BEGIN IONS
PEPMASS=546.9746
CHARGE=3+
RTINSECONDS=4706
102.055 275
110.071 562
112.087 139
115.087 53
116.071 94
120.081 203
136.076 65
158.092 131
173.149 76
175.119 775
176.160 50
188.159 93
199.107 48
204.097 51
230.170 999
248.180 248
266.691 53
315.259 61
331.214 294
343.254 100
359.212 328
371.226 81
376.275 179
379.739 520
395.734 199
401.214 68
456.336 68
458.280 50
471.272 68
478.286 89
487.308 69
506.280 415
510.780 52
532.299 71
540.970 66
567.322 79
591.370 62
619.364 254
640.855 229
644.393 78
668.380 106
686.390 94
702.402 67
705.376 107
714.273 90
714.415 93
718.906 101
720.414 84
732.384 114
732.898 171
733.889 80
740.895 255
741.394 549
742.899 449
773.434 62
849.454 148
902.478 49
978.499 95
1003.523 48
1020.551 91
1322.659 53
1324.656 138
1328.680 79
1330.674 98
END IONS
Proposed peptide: (+229.16)-EFLTEEK(+229.16)ER
Estimated confidence: 99%
Other candidates: none
Molecular formula: C67[13C]8H121N15[15N]2O23
Theoretical neutral mass: 1637.9030 Da
Fragment assignments: {"175.12": "y1+", "331.21": "y3++", "395.73": "y4++", "1020.55": "y6+", "510.78": "y6++", "567.32": "y7++", "640.86": "y8++", "359.21": "b1+", "506.28": "b2+", "619.36": "b3+", "720.41": "b4+", "849.45": "b5+", "978.50": "b6+", "668.38": "b7++", "732.90": "b8++", "158.09": "y1-NH3+", "644.39": "y3-NH3+", "773.43": "y4-NH3+", "902.48": "y5-NH3+", "1003.52": "y6-NH3+", "702.40": "b4-H2O+", "478.29": "a2+", "591.37": "a3+", "540.97": "prec-H2O+++", "102.06": "immonium E", "112.09": "immonium R-NH3", "120.08": "immonium F", "230.17": "whole tag"}

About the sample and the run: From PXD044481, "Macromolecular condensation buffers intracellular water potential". The sample analysed here came from Mus musculus. Experimental condition: material: primary lung fibroblasts; tmt channels: control, hypoosmotic, hyperosmotic, low temperature, high temperature (duplicates) mixed in one run. Digestion: trypsin. These are HCD spectra acquired on Q Exactive.